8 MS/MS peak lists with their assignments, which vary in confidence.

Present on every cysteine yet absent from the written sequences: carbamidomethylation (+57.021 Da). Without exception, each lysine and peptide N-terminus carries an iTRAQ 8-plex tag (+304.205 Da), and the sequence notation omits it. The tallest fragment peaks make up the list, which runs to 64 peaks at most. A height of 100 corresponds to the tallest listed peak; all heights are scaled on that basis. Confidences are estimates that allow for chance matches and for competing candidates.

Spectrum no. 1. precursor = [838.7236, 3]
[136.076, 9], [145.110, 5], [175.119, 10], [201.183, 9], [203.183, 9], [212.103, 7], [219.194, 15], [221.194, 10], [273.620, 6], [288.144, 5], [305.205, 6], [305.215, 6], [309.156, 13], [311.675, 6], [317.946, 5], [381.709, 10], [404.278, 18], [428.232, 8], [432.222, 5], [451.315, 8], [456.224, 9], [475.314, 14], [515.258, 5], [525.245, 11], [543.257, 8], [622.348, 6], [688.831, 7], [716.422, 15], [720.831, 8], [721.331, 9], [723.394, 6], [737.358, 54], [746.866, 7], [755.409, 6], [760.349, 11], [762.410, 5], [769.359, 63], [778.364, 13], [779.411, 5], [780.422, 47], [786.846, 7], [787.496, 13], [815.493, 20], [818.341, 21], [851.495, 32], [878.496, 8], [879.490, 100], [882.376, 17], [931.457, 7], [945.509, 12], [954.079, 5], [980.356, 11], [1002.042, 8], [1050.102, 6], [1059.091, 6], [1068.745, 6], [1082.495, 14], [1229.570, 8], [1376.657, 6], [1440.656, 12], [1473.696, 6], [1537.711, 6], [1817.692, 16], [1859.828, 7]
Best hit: VAM[Oxidation]TGVPPNFSIS[Phospho]AYM[Oxidation]QER, probability 98%
Peak assignments:
[136.076, 9] (immonium Y), [145.110, 5] (?), [175.119, 10] (y1), [201.183, 9] (?), [203.183, 9] (?), [212.103, 7] (int(PN)), [219.194, 15] (?), [221.194, 10] (?), [273.620, 6] (?), [288.144, 5] (?), [305.205, 6] (?), [305.215, 6] (cleaved tag), [309.156, 13] (int(PPN)), [311.675, 6] (?), [317.946, 5] (?), [381.709, 10] (?), [404.278, 18] (b1), [428.232, 8] (?), [432.222, 5] (y3), [451.315, 8] (?), [456.224, 9] (int(PPNF)), [475.314, 14] (b2), [515.258, 5] (y4-CH4SO), [525.245, 11] (?), [543.257, 8] (int(PPNFS)), [622.348, 6] (b3), [688.831, 7] (?), [716.422, 15] (b5-CH4SO), [720.831, 8] (y12-H3PO4²⁺), [721.331, 9] (y12-H3PO4²⁺+i), [723.394, 6] (b4), [737.358, 54] (?), [746.866, 7] (?), [755.409, 6] (?), [760.349, 11] (?), [762.410, 5] (b5-H2O), [769.359, 63] (y13-H3PO4²⁺), [778.364, 13] (?), [779.411, 5] (?), [780.422, 47] (b5), [786.846, 7] (?), [787.496, 13] (?), [815.493, 20] (b6-CH4SO), [818.341, 21] (y13²⁺), [851.495, 32] (a6), [878.496, 8] (?), [879.490, 100] (b6), [882.376, 17] (y7-H3PO4), [931.457, 7] (?), [945.509, 12] (?), [954.079, 5] (?), [980.356, 11] (y7), [1002.042, 8] (?), [1050.102, 6] (?), [1059.091, 6] (?), [1068.745, 6] (?), [1082.495, 14] (y9-H3PO4), [1229.570, 8] (y10-H3PO4), [1376.657, 6] (?), [1440.656, 12] (y12-H3PO4), [1473.696, 6] (?), [1537.711, 6] (y13-H3PO4), [1817.692, 16] (?), [1859.828, 7] (?)

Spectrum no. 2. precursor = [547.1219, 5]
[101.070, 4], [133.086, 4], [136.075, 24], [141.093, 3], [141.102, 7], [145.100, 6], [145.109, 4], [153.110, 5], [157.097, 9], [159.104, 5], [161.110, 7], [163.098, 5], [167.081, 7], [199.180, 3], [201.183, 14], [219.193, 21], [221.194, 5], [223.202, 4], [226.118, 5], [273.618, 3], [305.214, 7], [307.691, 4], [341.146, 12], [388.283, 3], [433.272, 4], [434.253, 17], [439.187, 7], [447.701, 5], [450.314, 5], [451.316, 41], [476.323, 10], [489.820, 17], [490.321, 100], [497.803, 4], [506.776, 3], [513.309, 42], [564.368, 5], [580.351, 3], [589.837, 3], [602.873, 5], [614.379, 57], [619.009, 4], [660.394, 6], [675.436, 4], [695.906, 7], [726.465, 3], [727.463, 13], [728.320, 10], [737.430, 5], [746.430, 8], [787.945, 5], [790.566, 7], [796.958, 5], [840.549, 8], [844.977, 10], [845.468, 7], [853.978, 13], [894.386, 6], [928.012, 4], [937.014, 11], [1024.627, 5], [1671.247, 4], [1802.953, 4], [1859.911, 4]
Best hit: ELKPQDATTNPSLIYK as its M+1 isotope, probability 98%
Peak assignments:
[101.070, 4] (immonium Q), [133.086, 4] (?), [136.075, 24] (immonium Y), [141.093, 3] (?), [141.102, 7] (?), [145.100, 6] (?), [145.109, 4] (?), [153.110, 5] (?), [157.097, 9] (?), [159.104, 5] (?), [161.110, 7] (?), [163.098, 5] (?), [167.081, 7] (?), [199.180, 3] (?), [201.183, 14] (?), [219.193, 21] (?), [221.194, 5] (?), [223.202, 4] (?), [226.118, 5] (int(PQ)), [273.618, 3] (?), [305.214, 7] (cleaved tag), [307.691, 4] (y2²⁺), [341.146, 12] (int(PQD)), [388.283, 3] (?), [433.272, 4] (?), [434.253, 17] (b1), [439.187, 7] (?), [447.701, 5] (?), [450.314, 5] (?), [451.316, 41] (y1), [476.323, 10] (?), [489.820, 17] (?), [490.321, 100] (b3²⁺), [497.803, 4] (?), [506.776, 3] (?), [513.309, 42] (?), [564.368, 5] (?), [580.351, 3] (?), [589.837, 3] (?), [602.873, 5] (b5²⁺), [614.379, 57] (y2), [619.009, 4] (?), [660.394, 6] (b6²⁺), [675.436, 4] (?), [695.906, 7] (b7²⁺), [726.465, 3] (?), [727.463, 13] (y3), [728.320, 10] (?), [737.430, 5] (b8-H2O²⁺), [746.430, 8] (b8²⁺), [787.945, 5] (b9-H2O²⁺), [790.566, 7] (?), [796.958, 5] (b9²⁺), [840.549, 8] (y4), [844.977, 10] (b10-H2O²⁺), [845.468, 7] (b10-NH3²⁺), [853.978, 13] (b10²⁺), [894.386, 6] (?), [928.012, 4] (?), [937.014, 11] (b12-H2O²⁺), [1024.627, 5] (y6), [1671.247, 4] (?), [1802.953, 4] (?), [1859.911, 4] (?)

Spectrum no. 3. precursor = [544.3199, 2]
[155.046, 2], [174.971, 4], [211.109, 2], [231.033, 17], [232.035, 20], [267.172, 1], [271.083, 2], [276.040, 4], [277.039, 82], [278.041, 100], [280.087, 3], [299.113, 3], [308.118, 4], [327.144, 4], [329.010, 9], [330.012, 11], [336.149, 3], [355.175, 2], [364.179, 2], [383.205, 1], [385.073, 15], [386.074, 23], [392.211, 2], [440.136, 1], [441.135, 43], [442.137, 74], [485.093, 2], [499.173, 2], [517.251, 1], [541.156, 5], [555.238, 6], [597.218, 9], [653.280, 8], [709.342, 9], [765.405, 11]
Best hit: not identified

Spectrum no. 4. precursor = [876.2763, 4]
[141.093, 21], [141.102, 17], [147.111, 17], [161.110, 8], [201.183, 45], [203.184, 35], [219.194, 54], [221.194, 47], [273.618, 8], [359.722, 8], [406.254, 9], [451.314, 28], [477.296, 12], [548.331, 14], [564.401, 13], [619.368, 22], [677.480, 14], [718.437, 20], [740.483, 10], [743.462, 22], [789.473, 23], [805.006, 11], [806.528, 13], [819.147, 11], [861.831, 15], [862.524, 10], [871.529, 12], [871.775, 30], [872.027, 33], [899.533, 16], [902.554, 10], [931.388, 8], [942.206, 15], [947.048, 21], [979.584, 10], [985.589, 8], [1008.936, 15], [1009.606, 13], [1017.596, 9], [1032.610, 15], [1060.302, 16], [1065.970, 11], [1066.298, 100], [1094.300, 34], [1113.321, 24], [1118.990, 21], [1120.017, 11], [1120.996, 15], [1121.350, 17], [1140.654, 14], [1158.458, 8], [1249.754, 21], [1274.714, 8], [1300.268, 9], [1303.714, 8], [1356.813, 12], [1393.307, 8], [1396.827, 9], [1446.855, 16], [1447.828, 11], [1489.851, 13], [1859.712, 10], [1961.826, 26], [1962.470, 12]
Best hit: TAAAVALTGVDKADEKQLELLK as its M+1 isotope, probability 99%
Peak assignments:
[141.093, 21] (?), [141.102, 17] (?), [147.111, 17] (?), [161.110, 8] (?), [201.183, 45] (?), [203.184, 35] (?), [219.194, 54] (?), [221.194, 47] (?), [273.618, 8] (?), [359.722, 8] (?), [406.254, 9] (b1), [451.314, 28] (y1), [477.296, 12] (b2), [548.331, 14] (b3), [564.401, 13] (y2), [619.368, 22] (b4), [677.480, 14] (y3), [718.437, 20] (b5), [740.483, 10] (y7²⁺), [743.462, 22] (?), [789.473, 23] (b6), [805.006, 11] (y8²⁺), [806.528, 13] (y4), [819.147, 11] (?), [861.831, 15] (?), [862.524, 10] (y9²⁺), [871.529, 12] (precursor-H2O⁴⁺), [871.775, 30] (precursor-NH3⁴⁺), [872.027, 33] (precursor-NH3⁴⁺+i), [899.533, 16] (?), [902.554, 10] (b7), [931.388, 8] (?), [942.206, 15] (b19³⁺), [947.048, 21] (b14²⁺), [979.584, 10] (?), [985.589, 8] (b8-H2O), [1008.936, 15] (y20³⁺), [1009.606, 13] (?), [1017.596, 9] (b21³⁺), [1032.610, 15] (y21³⁺), [1060.302, 16] (?), [1065.970, 11] (?), [1066.298, 100] (?), [1094.300, 34] (?), [1113.321, 24] (?), [1118.990, 21] (?), [1120.017, 11] (?), [1120.996, 15] (?), [1121.350, 17] (?), [1140.654, 14] (?), [1158.458, 8] (?), [1249.754, 21] (y14²⁺), [1274.714, 8] (b11), [1300.268, 9] (y15²⁺), [1303.714, 8] (?), [1356.813, 12] (y16²⁺), [1393.307, 8] (?), [1396.827, 9] (?), [1446.855, 16] (?), [1447.828, 11] (?), [1489.851, 13] (?), [1859.712, 10] (?), [1961.826, 26] (?), [1962.470, 12] (?)

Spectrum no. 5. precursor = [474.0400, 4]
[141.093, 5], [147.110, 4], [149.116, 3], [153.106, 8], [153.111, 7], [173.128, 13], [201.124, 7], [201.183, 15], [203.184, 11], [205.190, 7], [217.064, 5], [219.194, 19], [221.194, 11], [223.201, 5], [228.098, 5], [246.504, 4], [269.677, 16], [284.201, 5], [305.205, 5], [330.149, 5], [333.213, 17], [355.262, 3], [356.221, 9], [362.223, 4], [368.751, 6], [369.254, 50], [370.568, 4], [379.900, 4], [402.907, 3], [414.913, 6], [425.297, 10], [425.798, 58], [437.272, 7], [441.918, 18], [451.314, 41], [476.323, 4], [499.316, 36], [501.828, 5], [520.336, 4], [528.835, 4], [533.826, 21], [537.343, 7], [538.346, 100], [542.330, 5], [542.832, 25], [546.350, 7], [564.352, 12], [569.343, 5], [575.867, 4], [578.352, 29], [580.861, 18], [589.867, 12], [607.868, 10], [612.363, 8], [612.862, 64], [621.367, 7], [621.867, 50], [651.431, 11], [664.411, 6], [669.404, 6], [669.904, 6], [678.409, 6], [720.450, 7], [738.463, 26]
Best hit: KLM[Oxidation]SASLSK, probability 99%
Peak assignments:
[141.093, 5] (?), [147.110, 4] (?), [149.116, 3] (?), [153.106, 8] (?), [153.111, 7] (?), [173.128, 13] (int(SL-CO)), [201.124, 7] (int(SL)), [201.183, 15] (?), [203.184, 11] (?), [205.190, 7] (?), [217.064, 5] (?), [219.194, 19] (?), [221.194, 11] (?), [223.201, 5] (?), [228.098, 5] (?), [246.504, 4] (?), [269.677, 16] (y2²⁺), [284.201, 5] (?), [305.205, 5] (?), [330.149, 5] (?), [333.213, 17] (?), [355.262, 3] (?), [356.221, 9] (?), [362.223, 4] (?), [368.751, 6] (?), [369.254, 50] (b1²⁺), [370.568, 4] (?), [379.900, 4] (?), [402.907, 3] (?), [414.913, 6] (?), [425.297, 10] (?), [425.798, 58] (b2²⁺), [437.272, 7] (?), [441.918, 18] (?), [451.314, 41] (y1), [476.323, 4] (?), [499.316, 36] (b3²⁺), [501.828, 5] (?), [520.336, 4] (y2-H2O), [528.835, 4] (?), [533.826, 21] (b4-H2O²⁺), [537.343, 7] (?), [538.346, 100] (y2), [542.330, 5] (?), [542.832, 25] (b4²⁺), [546.350, 7] (?), [564.352, 12] (?), [569.343, 5] (b5-H2O²⁺), [575.867, 4] (?), [578.352, 29] (b5²⁺), [580.861, 18] (?), [589.867, 12] (?), [607.868, 10] (?), [612.363, 8] (?), [612.862, 64] (b6-H2O²⁺), [621.367, 7] (?), [621.867, 50] (b6²⁺), [651.431, 11] (y3), [664.411, 6] (?), [669.404, 6] (b7-H2O²⁺), [669.904, 6] (b7-H2O²⁺+i), [678.409, 6] (b7²⁺), [720.450, 7] (y4-H2O), [738.463, 26] (y4)

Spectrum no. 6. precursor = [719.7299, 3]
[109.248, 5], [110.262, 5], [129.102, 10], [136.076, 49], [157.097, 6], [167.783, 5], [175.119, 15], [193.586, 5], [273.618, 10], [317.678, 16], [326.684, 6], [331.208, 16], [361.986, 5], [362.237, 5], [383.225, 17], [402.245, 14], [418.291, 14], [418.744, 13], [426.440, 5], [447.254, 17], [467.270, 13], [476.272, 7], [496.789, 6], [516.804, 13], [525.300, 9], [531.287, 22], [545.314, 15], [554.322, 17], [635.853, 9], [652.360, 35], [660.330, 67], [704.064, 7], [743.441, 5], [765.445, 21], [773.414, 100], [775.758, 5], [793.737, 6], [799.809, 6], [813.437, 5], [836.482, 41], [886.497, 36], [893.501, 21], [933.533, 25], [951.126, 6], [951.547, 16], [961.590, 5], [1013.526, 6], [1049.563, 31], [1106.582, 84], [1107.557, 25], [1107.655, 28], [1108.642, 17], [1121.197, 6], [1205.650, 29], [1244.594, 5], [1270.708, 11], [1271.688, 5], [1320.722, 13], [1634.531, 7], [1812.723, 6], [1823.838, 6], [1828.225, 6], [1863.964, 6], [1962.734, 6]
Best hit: no confident match

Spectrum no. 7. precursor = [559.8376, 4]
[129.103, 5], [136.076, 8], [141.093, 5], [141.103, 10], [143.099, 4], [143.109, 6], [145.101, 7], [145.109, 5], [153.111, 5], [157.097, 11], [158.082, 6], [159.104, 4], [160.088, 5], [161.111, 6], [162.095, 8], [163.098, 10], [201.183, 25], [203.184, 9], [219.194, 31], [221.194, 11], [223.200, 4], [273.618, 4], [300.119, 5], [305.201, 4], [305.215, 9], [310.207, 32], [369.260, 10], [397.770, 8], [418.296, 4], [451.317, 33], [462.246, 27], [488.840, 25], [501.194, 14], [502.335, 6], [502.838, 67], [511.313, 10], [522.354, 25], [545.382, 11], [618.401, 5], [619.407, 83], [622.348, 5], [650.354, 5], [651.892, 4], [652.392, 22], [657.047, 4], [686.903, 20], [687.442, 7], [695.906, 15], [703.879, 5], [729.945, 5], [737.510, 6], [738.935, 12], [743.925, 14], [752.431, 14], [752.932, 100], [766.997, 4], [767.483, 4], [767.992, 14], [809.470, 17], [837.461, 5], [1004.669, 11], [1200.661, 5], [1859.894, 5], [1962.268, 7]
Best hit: KGPLPSDSNIPAK, probability 99%
Peak assignments:
[129.103, 5] (?), [136.076, 8] (?), [141.093, 5] (?), [141.103, 10] (?), [143.099, 4] (?), [143.109, 6] (?), [145.101, 7] (?), [145.109, 5] (?), [153.111, 5] (?), [157.097, 11] (?), [158.082, 6] (?), [159.104, 4] (?), [160.088, 5] (?), [161.111, 6] (?), [162.095, 8] (?), [163.098, 10] (?), [201.183, 25] (?), [203.184, 9] (?), [219.194, 31] (?), [221.194, 11] (?), [223.200, 4] (?), [273.618, 4] (?), [300.119, 5] (int(PSD)), [305.201, 4] (?), [305.215, 9] (cleaved tag), [310.207, 32] (y3²⁺), [369.260, 10] (b1²⁺), [397.770, 8] (b2²⁺), [418.296, 4] (?), [451.317, 33] (y1), [462.246, 27] (?), [488.840, 25] (?), [501.194, 14] (int(PSDSN)), [502.335, 6] (?), [502.838, 67] (b4²⁺), [511.313, 10] (?), [522.354, 25] (y2), [545.382, 11] (?), [618.401, 5] (?), [619.407, 83] (y3), [622.348, 5] (?), [650.354, 5] (?), [651.892, 4] (?), [652.392, 22] (b7²⁺), [657.047, 4] (?), [686.903, 20] (b8-H2O²⁺), [687.442, 7] (?), [695.906, 15] (b8²⁺), [703.879, 5] (?), [729.945, 5] (?), [737.510, 6] (b1), [738.935, 12] (?), [743.925, 14] (b9-H2O²⁺), [752.431, 14] (?), [752.932, 100] (b9²⁺), [766.997, 4] (?), [767.483, 4] (?), [767.992, 14] (?), [809.470, 17] (b10²⁺), [837.461, 5] (?), [1004.669, 11] (b4), [1200.661, 5] (?), [1859.894, 5] (?), [1962.268, 7] (?)

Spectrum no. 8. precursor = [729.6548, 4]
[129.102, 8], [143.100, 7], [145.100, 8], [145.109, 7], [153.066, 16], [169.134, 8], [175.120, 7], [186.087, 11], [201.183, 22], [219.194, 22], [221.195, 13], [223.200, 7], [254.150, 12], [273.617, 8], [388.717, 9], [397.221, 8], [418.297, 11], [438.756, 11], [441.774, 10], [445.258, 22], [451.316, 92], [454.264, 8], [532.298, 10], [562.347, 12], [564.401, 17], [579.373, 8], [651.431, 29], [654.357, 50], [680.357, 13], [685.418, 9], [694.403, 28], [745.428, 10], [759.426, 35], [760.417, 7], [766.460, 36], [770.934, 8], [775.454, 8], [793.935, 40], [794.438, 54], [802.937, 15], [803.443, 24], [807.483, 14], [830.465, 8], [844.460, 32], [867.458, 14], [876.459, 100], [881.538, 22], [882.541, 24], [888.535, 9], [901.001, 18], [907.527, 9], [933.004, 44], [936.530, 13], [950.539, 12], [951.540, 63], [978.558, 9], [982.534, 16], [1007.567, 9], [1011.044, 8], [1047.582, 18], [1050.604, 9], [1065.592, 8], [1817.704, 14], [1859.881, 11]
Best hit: LM[Oxidation]DLGGRPFPLSM[Oxidation]IVGQDSIK as its M+1 isotope, probability 99%
Peak assignments:
[129.102, 8] (?), [143.100, 7] (?), [145.100, 8] (?), [145.109, 7] (?), [153.066, 16] (?), [169.134, 8] (?), [175.120, 7] (?), [186.087, 11] (int(GQ)), [201.183, 22] (?), [219.194, 22] (?), [221.195, 13] (?), [223.200, 7] (?), [254.150, 12] (?), [273.617, 8] (?), [388.717, 9] (?), [397.221, 8] (?), [418.297, 11] (b1), [438.756, 11] (y5-H2O²⁺), [441.774, 10] (?), [445.258, 22] (?), [451.316, 92] (y1), [454.264, 8] (?), [532.298, 10] (b7²⁺), [562.347, 12] (?), [564.401, 17] (y2), [579.373, 8] (?), [651.431, 29] (y3), [654.357, 50] (b9²⁺), [680.357, 13] (b3), [685.418, 9] (?), [694.403, 28] (?), [745.428, 10] (?), [759.426, 35] (b11²⁺), [760.417, 7] (?), [766.460, 36] (y4), [770.934, 8] (?), [775.454, 8] (?), [793.935, 40] (b12-H2O²⁺), [794.438, 54] (b12-H2O²⁺+i), [802.937, 15] (b12²⁺), [803.443, 24] (b12²⁺+i), [807.483, 14] (?), [830.465, 8] (?), [844.460, 32] (?), [867.458, 14] (b13-H2O²⁺), [876.459, 100] (b13²⁺), [881.538, 22] (?), [882.541, 24] (?), [888.535, 9] (?), [901.001, 18] (?), [907.527, 9] (?), [933.004, 44] (b14²⁺), [936.530, 13] (?), [950.539, 12] (?), [951.540, 63] (y6), [978.558, 9] (?), [982.534, 16] (b15²⁺), [1007.567, 9] (?), [1011.044, 8] (b16²⁺), [1047.582, 18] (?), [1050.604, 9] (y7), [1065.592, 8] (?), [1817.704, 14] (?), [1859.881, 11] (?)

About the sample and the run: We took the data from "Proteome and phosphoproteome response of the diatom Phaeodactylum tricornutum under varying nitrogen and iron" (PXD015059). Sample from Phaeodactylum tricornutum. Measured on LTQ Orbitrap Velos.